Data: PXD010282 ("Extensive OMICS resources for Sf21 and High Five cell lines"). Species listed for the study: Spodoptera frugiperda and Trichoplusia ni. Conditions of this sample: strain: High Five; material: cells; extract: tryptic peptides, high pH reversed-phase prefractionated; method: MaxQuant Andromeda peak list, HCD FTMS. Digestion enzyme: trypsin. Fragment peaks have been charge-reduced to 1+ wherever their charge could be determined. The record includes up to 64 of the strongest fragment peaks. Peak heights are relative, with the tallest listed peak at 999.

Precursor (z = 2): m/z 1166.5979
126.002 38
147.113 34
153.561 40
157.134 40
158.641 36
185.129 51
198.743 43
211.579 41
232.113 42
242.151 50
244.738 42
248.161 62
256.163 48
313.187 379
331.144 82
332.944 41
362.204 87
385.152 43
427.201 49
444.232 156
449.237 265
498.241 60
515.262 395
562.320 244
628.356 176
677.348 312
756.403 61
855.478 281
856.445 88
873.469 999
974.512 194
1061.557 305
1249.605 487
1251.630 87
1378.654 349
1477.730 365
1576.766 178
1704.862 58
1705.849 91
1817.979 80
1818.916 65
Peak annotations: 147.11: y1, 248.16: y2, 362.20: y3, 449.24: y4, 562.32: y5, 677.35: y6, 873.47: y8, 974.51: y9, 1061.56: y10, 1249.61: y12, 1378.65: y13, 1477.73: y14, 1704.86: y16, 185.13: b2, 313.19: b3, 444.23: b4, 515.26: b5, 628.36: b6, 756.40: b7, 855.48: b8, 856.45: y8-NH3, 427.20: b4-NH3, 498.24: b5-NH3, 157.13: a2, 242.15: int(LQ), 331.14: int(QMA)
Candidate sequences:
- ALQMALQVVEGMSTPVDLSNTK	0.99
Calculated mass: 2331.1814 Da
Matched intensity: 86%
Bonds covered: 18 of 21
Neutral mass: 2331.181 Da
Order not fixed by the main ion series: A1-L2, G11-M12, P15-V16